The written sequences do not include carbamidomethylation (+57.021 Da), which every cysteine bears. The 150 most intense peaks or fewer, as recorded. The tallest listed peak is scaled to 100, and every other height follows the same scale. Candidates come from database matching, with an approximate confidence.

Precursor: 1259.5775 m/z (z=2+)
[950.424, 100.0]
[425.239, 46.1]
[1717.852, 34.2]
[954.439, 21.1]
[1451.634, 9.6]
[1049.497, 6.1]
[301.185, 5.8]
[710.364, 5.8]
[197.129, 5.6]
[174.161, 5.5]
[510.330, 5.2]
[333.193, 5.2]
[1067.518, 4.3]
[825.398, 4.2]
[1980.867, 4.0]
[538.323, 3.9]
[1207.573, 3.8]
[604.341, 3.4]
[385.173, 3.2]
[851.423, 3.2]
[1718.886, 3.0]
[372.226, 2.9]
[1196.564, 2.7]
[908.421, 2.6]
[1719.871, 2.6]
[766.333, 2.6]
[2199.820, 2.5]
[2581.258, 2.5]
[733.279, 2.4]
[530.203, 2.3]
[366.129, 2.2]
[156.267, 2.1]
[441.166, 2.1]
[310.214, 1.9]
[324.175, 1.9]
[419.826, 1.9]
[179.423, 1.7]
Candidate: (+26)-LGLDIGDDEIEDSAVPSSCTAEAK (90%)
Modifications: an acetaldehyde adduct on the N-terminus
Theoretical neutral mass: 2517.1428 Da
Share of listed intensity explained: 70%
Bonds covered: 13 of 23
Organism: Caenorhabditis elegans
Residues whose order the peaks leave open: L1-G2, G6-D7, S13-A14, P16-S17, S18-K24
Ion assignments:
y7	766.33
y9	950.42
y10	1049.50
y12	1207.57
y14	1451.63
b2	197.13
b3	310.21
b4	425.24
b5	538.32
b7	710.36
b8	825.40
b9	954.44
b10	1067.52
b11	1196.56
a5	510.33

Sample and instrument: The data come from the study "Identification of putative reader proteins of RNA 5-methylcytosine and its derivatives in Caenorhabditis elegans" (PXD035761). This sample is of Caenorhabditis elegans origin. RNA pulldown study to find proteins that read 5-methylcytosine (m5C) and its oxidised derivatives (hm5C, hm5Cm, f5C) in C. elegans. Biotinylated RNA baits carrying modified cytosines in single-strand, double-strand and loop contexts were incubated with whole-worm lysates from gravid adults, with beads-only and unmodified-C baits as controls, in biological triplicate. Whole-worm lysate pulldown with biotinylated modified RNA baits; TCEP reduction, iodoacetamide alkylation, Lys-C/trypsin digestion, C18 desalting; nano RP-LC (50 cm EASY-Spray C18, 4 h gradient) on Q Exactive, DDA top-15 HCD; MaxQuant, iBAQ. Conditions of this sample: material: whole worm lysate, RNA bait pulldown; time: gravid adult; medium: NGM plates with E. coli HB101. The protein sample was treated with trypsin for digestion. The mass spectrometer was Q Exactive. The software merged each recognised isotope cluster into one peak at charge 1.